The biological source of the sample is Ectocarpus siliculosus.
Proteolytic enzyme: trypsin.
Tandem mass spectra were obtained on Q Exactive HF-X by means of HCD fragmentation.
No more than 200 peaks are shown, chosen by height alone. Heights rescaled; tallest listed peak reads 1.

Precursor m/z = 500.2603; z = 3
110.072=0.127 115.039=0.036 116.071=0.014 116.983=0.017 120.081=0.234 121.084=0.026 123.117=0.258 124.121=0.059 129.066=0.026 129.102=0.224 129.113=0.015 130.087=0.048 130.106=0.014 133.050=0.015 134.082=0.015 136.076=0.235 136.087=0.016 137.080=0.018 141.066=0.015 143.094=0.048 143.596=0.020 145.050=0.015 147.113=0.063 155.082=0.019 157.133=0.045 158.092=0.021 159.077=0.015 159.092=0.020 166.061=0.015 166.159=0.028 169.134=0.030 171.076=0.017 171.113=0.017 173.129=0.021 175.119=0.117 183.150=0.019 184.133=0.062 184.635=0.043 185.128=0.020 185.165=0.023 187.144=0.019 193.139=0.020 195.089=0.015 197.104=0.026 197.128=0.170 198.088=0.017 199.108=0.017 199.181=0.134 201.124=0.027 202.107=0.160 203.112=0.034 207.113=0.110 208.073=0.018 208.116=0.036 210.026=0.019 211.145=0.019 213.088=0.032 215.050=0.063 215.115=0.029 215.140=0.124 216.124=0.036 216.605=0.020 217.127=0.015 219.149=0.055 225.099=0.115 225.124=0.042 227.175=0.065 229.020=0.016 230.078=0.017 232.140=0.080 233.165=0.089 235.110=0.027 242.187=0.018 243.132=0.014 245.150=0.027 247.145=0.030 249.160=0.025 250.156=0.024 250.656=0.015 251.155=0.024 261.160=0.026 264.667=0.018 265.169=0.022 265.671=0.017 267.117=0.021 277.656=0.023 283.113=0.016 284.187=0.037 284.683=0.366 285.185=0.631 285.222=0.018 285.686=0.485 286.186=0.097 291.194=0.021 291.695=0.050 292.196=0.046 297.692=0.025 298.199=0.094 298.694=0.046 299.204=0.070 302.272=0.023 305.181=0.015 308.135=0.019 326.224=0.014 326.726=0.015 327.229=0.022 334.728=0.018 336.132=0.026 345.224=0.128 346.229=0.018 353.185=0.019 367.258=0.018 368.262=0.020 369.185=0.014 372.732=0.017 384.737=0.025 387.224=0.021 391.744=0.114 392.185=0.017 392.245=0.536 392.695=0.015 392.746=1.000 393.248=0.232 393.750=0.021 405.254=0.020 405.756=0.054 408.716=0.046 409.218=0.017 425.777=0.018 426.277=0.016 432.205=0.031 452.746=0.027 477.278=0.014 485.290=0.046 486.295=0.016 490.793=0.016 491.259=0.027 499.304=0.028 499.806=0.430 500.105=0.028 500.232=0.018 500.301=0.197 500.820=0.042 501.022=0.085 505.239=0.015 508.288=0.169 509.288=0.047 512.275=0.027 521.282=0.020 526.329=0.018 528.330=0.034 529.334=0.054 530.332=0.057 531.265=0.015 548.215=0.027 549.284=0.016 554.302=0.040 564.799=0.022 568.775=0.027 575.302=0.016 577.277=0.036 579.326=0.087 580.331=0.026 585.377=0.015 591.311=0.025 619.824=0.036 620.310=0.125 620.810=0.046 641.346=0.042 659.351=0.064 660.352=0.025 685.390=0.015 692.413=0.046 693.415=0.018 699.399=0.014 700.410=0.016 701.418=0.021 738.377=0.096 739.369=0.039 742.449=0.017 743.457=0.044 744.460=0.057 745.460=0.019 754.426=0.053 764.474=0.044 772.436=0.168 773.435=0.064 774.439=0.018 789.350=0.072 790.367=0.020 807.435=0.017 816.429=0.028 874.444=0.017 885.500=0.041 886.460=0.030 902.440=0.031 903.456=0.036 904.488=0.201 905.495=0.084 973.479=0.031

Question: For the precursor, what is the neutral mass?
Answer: Computed: 1497.759 Da. Method: (m/z − 1.00728) × 3.

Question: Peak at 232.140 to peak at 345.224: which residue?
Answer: Peak-to-peak difference 113.084; matches leucine or isoleucine (L/I), residue mass 113.084.

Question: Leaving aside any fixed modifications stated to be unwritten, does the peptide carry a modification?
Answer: No modifications to list.

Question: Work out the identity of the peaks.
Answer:
* 110.072 = H immonium
* 129.113 = R immonium
* 136.076 = Y immonium
* 137.080 = Y immonium isotope
* 158.092 = y1-NH3
* 175.119 = y1
* 215.115 = y2-NH3
* 215.140 = a2
* 225.124 = b2-H2O
* 232.140 = y2
* 243.132 = b2
* 345.224 = y3
* 346.229 = y3 isotope
* 353.185 = b3-H2O
* 452.746 = y8^2
* 491.259 = y4-NH3
* 508.288 = y4
* 509.288 = y4 isotope
* 512.275 = y9-H2O^2
* 521.282 = y9^2
* 564.799 = y10^2
* 568.775 = b10-H2O^2
* 577.277 = b5-H2O
* 579.326 = y5
* 580.331 = y5 isotope
* 619.824 = y11-H2O^2
* 620.310 = y11-NH3^2
* 620.810 = y11-NH3^2 isotope
* 692.413 = y6
* 693.415 = y6 isotope
* 789.350 = b7-H2O
* 807.435 = y7
* 902.440 = b8-H2O
* 904.488 = y8
* 905.495 = y8 isotope
* 973.479 = b9-H2O

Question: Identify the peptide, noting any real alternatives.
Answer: ELQSHPDLAYLGR
ID confidence: 99%
Other candidates: none found

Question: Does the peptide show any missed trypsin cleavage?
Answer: No site was missed.

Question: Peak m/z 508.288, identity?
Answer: Assignment for m/z 508.288: y4, i.e. the last 4 residues (YLGR), charge 1+.

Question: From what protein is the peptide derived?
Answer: CUE domain-containing protein (Esi_0046_0040, D7G1U7), residues 211 to 223.

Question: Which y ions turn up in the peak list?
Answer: y1, y2, y3, y4, y5, y6, y7, y8, y9 and y10.